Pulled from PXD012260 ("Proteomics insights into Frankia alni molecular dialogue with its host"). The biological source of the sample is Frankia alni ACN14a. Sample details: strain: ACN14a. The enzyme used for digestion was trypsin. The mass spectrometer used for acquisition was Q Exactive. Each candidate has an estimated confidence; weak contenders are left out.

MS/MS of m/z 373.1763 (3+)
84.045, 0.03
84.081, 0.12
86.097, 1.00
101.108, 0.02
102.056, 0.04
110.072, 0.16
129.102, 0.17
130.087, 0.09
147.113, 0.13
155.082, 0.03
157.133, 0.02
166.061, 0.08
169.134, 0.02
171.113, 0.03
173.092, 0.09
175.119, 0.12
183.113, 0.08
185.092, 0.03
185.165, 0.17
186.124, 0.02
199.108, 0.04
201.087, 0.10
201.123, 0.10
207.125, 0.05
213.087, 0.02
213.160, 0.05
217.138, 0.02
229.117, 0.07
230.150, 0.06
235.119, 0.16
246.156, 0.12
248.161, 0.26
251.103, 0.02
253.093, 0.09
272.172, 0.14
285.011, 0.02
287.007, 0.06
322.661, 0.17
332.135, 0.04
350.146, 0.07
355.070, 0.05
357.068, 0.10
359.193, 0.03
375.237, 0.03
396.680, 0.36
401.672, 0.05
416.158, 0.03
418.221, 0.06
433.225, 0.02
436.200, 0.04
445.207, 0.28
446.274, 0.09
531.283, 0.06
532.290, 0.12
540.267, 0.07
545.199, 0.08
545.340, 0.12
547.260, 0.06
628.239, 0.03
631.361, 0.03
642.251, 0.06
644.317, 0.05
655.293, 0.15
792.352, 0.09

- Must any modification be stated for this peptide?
  Modifications to report: none.

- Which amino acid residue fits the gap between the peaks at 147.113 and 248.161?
  Here the gap is 101.048, a match for threonine (T) with its residue mass of 101.048.

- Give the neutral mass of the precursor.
  First m/z − 1.00728, then × 3: 1116.507 Da.

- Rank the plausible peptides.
  IDPHDYETK
How sure: 99%
Runners-up: -

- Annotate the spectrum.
  84.045: immonium E-H2O, 84.081: immonium K-NH3, 86.097: immonium L/I, 101.108: immonium K, 102.056: immonium E, 110.072: immonium H, 129.102: y1-H2O, 130.087: y1-NH3, 147.113: y1, 185.092: internal DP-CO, 201.123: a2, 207.125: internal PH-CO, 213.087: internal DP, 229.117: b2, 230.150: y2-H2O, 235.119: internal PH, 248.161: y2, 253.093: internal HD, 350.146: internal DPH, 359.193: y3-H2O, 396.680: y6 2+, 416.158: internal HDY, 436.200: y7-H2O 2+, 445.207: y7 2+, 540.267: y4, 545.199: internal HDYE, 642.251: internal PHDYE, 655.293: y5, 792.352: y6